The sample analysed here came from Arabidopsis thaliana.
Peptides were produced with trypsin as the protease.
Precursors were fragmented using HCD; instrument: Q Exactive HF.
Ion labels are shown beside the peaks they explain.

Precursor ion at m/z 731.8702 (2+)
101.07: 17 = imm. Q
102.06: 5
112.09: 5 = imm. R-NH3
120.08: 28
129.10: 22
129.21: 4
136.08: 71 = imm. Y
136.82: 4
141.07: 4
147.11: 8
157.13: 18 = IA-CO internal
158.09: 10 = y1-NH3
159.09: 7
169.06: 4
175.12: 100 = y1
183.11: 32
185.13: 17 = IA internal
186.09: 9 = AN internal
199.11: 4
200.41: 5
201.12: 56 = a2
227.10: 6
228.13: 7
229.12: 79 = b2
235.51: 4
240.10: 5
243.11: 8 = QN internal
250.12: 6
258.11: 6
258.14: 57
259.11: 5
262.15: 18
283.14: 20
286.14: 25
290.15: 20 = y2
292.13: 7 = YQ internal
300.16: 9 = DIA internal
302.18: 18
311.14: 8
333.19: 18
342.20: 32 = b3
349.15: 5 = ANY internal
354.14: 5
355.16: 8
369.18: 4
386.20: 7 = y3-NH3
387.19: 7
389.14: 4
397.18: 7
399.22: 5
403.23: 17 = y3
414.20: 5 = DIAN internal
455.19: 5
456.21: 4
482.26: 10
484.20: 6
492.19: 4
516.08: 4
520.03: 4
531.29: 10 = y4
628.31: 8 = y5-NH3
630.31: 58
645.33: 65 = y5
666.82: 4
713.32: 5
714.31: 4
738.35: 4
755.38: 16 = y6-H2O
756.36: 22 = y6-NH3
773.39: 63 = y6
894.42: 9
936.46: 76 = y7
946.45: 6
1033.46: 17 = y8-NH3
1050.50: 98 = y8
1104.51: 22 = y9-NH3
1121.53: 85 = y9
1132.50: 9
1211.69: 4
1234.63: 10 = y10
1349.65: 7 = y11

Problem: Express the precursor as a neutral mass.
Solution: (m/z − 1.00728) × 2 = 1461.726 Da.

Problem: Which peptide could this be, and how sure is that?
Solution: LDIANYQNQLDR
How sure: confident, 99%
Alternatives: none

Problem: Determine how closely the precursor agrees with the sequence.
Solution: From the calculated m/z, 731.8679, an error of +3.2 ppm follows.

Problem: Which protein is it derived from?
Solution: 12S seed storage protein CRC (CRC, Q96318), residues 229 to 240; it is shared, with other genes numbering 2.

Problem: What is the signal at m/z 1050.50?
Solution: The peak at m/z 1050.50 is y8: the last 8 residues (NYQNQLDR), charge 1+.